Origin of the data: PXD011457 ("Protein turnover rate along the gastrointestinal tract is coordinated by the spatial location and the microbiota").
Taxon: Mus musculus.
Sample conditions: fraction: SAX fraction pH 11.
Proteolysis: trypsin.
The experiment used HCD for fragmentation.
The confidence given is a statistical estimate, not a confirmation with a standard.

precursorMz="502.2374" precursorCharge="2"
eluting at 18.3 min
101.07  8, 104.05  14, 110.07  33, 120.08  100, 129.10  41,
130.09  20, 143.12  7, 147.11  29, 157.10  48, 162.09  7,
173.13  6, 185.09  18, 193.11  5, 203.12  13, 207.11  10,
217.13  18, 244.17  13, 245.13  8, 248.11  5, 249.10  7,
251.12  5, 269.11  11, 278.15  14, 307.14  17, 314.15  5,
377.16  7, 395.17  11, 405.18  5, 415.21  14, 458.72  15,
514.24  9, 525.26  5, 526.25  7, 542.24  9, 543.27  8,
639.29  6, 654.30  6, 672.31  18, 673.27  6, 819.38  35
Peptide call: SPFEQHMK (secure, 99%)
PTMs: none
Monoisotopic mass: 1002.4593 Da
Share of listed intensity explained: 82%
From protein: Protein FAM3A (Fam3a, Q9D8T0)
Residues: 195-202
Organism: Mus musculus
Neutral mass: 1002.460 Da
Assignments: 120.08 F immonium; 157.10 a2; 129.10 y1-H2O; 819.38 y6; 110.07 H immonium; 147.11 y1; 130.09 y1-NH3; 185.09 b2; 217.13 PF-CO internal; 672.31 y5; 458.72 y7++; 415.21 y3; 278.15 y2; 104.05 M immonium; 269.11 HM internal; 395.17 EQH internal; 542.24 FEQH internal; 245.13 PF internal; 101.07 Q immonium; 543.27 y4; 526.25 y4-NH3; 377.16 EQH-H2O internal; 654.30 y5-H2O; 639.29 PFEQH internal; 525.26 y4-H2O; 405.18 FEQ internal; 314.15 b3-H2O